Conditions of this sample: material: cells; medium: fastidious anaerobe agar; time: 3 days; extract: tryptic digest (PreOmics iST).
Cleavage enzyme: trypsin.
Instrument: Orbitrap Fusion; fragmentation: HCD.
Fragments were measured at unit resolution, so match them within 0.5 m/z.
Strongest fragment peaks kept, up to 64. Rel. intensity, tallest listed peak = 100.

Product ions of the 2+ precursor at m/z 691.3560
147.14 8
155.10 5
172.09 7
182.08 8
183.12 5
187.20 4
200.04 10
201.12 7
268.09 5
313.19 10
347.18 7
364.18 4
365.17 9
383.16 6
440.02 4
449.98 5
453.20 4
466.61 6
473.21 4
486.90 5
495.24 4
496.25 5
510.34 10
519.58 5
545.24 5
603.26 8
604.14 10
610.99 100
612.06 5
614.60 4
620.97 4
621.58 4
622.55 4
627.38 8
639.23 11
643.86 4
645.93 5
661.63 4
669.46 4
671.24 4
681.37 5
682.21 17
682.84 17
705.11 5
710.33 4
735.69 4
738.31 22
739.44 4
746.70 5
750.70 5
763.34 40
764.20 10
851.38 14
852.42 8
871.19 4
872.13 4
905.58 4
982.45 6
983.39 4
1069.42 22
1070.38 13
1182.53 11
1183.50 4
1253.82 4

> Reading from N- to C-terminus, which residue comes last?
Residue: lysine (K).

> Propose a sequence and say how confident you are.
QAISMIVEYAEK
Assignment confidence: 0.99

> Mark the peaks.
mz,ion
147.14,y1
172.09,a2
182.08,b2-H2O
200.04,b2
313.19,b3
347.18,y3
383.16,b4-NH3
510.34,y4
627.38,y11++
639.23,y5
682.21,parent-H2O++
738.31,y6
739.44,y6 iso1
851.38,y7
852.42,y7 iso1
982.45,y8
983.39,y8 iso1
1069.42,y9
1070.38,y9 iso1
1182.53,y10
1183.50,y10 iso1

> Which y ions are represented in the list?
y1, y3, y4, y5, y6, y7, y8, y9, y10 and y11.

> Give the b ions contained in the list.
b2 and b3.